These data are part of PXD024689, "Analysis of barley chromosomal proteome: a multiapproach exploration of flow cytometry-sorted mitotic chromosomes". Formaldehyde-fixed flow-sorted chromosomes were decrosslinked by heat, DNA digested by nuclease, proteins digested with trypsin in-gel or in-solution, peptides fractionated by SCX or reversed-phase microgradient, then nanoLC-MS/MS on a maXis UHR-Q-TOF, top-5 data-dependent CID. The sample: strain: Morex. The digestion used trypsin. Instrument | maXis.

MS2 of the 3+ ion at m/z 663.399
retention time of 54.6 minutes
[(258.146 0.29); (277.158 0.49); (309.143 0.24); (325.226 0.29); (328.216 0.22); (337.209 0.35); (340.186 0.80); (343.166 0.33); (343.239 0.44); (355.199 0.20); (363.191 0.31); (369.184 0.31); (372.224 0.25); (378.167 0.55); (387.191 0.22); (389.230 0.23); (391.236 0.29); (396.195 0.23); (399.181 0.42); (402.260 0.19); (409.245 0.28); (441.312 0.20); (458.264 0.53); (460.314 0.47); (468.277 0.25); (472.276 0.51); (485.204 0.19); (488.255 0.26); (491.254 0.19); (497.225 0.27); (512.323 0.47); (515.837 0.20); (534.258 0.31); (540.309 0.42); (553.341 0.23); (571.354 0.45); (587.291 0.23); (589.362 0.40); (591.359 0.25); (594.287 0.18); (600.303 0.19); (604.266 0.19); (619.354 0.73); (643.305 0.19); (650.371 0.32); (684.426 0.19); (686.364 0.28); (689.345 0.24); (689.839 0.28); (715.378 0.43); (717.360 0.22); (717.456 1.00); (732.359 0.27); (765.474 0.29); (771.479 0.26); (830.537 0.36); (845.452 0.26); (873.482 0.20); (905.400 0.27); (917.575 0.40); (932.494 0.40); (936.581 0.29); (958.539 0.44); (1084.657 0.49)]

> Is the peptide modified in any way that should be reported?
Negative.

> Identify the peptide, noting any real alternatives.
* LKTEFPELLSIKESLIK (confidence 0.99)

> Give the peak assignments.
b3-H2O: 325.23
b3: 343.24
internal TEF: 378.17
internal SIKE: 458.26
y4: 460.31
b4: 472.28
y9^2+: 515.84
internal PELLS: 540.31
y5-H2O: 571.35
y5: 589.36
a5: 591.36
b5: 619.35
y6: 717.46
y7: 830.54
b7: 845.45
y8: 917.58
b8: 958.54

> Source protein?
Predicted protein (F2DJQ0), residues 299 to 315 (not unique: other genes encoding it, 1).

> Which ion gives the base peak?
You are looking at y6 at m/z 717.456, which corresponds to the last 6 residues (KESLIK), charge 1+.